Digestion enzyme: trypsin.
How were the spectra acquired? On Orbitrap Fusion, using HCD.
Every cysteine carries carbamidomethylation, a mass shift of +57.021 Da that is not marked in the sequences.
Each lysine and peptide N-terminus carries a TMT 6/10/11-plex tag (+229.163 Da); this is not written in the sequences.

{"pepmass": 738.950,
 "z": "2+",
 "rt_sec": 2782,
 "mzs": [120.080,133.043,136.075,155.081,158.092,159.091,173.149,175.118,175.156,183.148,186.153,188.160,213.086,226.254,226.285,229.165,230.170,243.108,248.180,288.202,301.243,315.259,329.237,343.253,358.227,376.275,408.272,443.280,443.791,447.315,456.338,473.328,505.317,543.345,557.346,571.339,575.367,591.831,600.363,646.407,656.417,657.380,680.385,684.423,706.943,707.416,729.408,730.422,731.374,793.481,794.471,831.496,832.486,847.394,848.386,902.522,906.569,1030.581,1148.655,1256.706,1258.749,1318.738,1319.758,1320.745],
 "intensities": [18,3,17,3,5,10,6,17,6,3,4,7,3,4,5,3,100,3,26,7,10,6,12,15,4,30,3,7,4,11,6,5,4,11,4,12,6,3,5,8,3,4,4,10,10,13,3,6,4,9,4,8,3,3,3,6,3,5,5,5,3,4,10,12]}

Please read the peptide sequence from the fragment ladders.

The precursor's neutral mass is 1475.885 Da, given m/z 738.950 and charge 2+.

Reading from the C-terminal end, the y series starts at water plus a proton (19.018):
y1 376.275: +357.257 = K(+229.16)
y2 447.315: +71.040 = A
y3 575.367: +128.052 = Q
y4 646.407: +71.040 = A
y5 793.481: +147.074 = F
y6 906.569: +113.088 = L/I
y8 1148.655: +242.086 = a gap that could be N + Q
Step from the last y ion to MH+: 328.24 = V with the terminal +229.16

The b series goes from the N-terminus, and its starting value is a proton (1.007):
b1 329.237: +328.230 = V with the terminal +229.16
b2 443.280: +114.043 = N
b3 571.339: +128.059 = Q
b4 684.423: +113.084 = L/I
b5 831.496: +147.073 = F
b6 902.522: +71.026 = A
b7 1030.581: +128.059 = Q
The gap from the last b ion to the whole peptide (MH+, less water) is 428.30, which corresponds to a gap that could be A + K(+229.16)

The peptide matched here is VNQLFAQAK; its mass is calculated as 1475.887 Da. The steps do not tell L from I, so the letters chosen there are not shown by the ladders.

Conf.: secure, 99%
Matched peaks: intact tag at 230.170 | y_1 at 376.275 | immonium F at 120.080 | b_1 at 329.237 | b_3 at 571.339 | y_2 at 447.315 | a_3 at 543.345 | a_1 at 301.243 | b_4 at 684.423 | y_5 at 793.481 | y_4 at 646.407 | b_5 at 831.496 | b_2 at 443.280 | b_6 at 902.522 | y_3 at 575.367 | b_7 at 1030.581 | y_8 at 1148.655 | y_6 at 906.569